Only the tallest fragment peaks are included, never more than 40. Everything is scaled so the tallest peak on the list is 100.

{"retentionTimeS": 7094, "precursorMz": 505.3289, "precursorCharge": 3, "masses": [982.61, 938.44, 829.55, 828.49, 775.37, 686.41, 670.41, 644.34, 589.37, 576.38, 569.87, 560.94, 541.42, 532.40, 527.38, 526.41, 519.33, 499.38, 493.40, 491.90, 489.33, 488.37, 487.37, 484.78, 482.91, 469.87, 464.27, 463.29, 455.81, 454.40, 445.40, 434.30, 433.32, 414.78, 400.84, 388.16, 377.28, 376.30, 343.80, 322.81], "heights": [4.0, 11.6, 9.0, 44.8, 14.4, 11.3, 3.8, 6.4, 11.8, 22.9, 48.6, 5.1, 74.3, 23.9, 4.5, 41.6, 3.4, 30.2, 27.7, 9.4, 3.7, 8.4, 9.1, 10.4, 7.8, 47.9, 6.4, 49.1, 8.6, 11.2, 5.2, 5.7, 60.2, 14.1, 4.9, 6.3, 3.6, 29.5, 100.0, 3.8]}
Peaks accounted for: 343.80 is y5²⁺, 541.42 is a3 or b9²⁺, 433.32 is y2, 463.29 is b7²⁺, 569.87 is b10²⁺, 828.49 is b6, 499.38 is p-H2O³⁺, 376.30 is y1, 532.40 is y3, 414.78 is b6²⁺, 589.37 is y4, 686.41 is y5, 454.40 is b7-H2O²⁺, 491.90 is b8²⁺, 829.55 is b6 isotope, 482.91 is b8-H2O²⁺, 434.30 is y2 isotope, 560.94 is b10-H2O²⁺, 982.61 is b8, 670.41 is b4, 377.28 is y1 isotope
What it could be:
1) [TMT6plex]-ILLTGTPGVGK[TMT6plex] (firm, 99%)
Modifications: a TMT 6/10/11-plex tag on the N-terminus and a TMT 6/10/11-plex tag on K11
Elemental formula: C64[13C]8H126N14[15N]2O18
Calculated monoisotopic mass: 1512.9645 Da
Error: +0.2 ppm
Cleavages seen: 6 of 10
Source protein: Adenylate kinase isoenzyme 6 (AK6, Q9Y3D8)
Protein positions: 6-16
Taxon: Homo sapiens
Peptide ends: one end was not made by the enzyme

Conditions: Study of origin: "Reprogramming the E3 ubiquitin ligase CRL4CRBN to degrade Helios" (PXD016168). The biological material was derived from Homo sapiens. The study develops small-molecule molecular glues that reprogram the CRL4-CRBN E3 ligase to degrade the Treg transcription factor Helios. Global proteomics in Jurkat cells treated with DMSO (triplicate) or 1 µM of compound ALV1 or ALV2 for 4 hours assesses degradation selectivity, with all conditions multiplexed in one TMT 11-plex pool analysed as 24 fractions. The sample: run type: fraction series; strain: Jurkat; material: cells; health: T-cell acute lymphoblastic leukemia cell line; time: 4 hours; tmt channels: vehicle (DMSO) x3, ALV1 1 µM, ALV2 1 µM; fraction: 6. Cleaved with trypsin. MS2 spectra: CID, acquired on Orbitrap Fusion Lumos. Fragment tolerance: 0.5 m/z.